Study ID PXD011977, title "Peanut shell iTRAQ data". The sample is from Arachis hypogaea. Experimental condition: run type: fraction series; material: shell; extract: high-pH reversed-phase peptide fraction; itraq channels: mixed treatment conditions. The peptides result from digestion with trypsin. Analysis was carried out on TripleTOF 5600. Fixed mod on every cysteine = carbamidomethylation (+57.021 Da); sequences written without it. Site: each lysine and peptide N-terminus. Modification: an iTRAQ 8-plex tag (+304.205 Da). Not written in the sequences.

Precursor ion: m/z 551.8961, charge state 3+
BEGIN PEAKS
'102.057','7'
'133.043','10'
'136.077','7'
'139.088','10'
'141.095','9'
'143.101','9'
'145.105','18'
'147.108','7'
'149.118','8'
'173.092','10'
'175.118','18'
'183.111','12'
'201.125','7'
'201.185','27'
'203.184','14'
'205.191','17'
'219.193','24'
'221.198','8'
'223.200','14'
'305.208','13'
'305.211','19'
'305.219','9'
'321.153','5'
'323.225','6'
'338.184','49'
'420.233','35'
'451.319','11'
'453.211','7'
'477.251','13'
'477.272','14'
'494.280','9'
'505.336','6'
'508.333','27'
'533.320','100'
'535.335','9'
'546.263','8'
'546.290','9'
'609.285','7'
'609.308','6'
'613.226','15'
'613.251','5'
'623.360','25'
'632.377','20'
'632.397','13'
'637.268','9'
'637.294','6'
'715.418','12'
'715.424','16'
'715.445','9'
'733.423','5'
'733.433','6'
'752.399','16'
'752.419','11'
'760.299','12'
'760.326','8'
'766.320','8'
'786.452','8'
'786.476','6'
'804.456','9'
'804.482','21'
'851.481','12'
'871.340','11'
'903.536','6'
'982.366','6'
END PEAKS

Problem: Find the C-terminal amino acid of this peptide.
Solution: Arginine, R.

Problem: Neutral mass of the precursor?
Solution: (m/z − 1.00728) × 3 = 1652.666 Da.

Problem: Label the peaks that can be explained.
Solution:
y1	175.118
y2	338.184
y3	453.211
y4	613.251
y5	760.299
b1	420.233
b3	637.294
b4	766.320
y2-NH3	321.153
y6-NH3	871.340
a3	609.308
Imm-C(cam)	133.043
Imm-Y	136.077
whole tag	305.211

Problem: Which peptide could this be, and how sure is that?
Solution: DGCEQFCDYR
Match probability: 0.99
Other possibilities: -

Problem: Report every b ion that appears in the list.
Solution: b1, b3 and b4.

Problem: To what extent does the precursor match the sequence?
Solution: With a calculated m/z of 551.9028, the error comes to -12.2 ppm.

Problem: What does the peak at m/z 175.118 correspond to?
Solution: The ion y1 accounts for m/z 175.118: the last residue (R), charge 1+.